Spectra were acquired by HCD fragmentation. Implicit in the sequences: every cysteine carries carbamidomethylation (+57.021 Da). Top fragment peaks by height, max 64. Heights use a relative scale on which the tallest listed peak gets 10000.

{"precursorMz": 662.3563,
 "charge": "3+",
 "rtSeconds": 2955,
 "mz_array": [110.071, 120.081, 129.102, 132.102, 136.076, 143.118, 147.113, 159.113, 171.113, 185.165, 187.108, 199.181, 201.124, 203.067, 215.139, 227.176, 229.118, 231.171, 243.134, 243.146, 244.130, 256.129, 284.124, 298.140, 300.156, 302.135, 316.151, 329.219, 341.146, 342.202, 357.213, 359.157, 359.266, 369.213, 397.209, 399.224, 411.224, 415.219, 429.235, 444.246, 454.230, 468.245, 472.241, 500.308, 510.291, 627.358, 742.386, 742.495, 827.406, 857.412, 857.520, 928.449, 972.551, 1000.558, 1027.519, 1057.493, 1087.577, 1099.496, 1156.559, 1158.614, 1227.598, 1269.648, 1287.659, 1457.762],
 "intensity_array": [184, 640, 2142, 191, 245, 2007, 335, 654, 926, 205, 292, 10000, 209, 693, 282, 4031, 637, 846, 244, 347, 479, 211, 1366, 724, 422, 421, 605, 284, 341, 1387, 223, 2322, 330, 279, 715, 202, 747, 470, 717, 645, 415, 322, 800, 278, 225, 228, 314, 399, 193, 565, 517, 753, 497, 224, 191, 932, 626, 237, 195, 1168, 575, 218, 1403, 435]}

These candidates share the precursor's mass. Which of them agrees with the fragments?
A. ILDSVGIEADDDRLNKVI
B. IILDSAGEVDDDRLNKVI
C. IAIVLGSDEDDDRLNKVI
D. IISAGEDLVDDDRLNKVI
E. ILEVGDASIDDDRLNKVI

Chosen: A (ILDSVGIEADDDRLNKVI).

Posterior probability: 99%
Peak identities:
a2	199.18
b2	227.18
int. DSVG	359.16
int. GI-CO	143.12
y11	1287.66
b3	342.20
int. DSV-H2O	284.12
y10	1158.61
int. GI	171.11
y2	231.17
b4-H2O	411.22
int. LDS-H2O	298.14
b4	429.24
int. DS	203.07
int. SV-CO	159.11
int. LD	229.12
y9	1087.58
int. LDS	316.15
y7	857.52
y8	972.55
int. SVG	244.13
int. LDSV	415.22
y13	1457.76
int. GIE	300.16
int. DSV	302.14
y6	742.50
int. NK	243.15
y3	359.27
int. SV	187.11
int. IE-CO	215.14
int. IE	243.13
b5-H2O	510.29
int. SVGI	357.21
y11-H2O	1269.65
int. LD-CO	201.12
int. VGIE	399.22
y1	132.10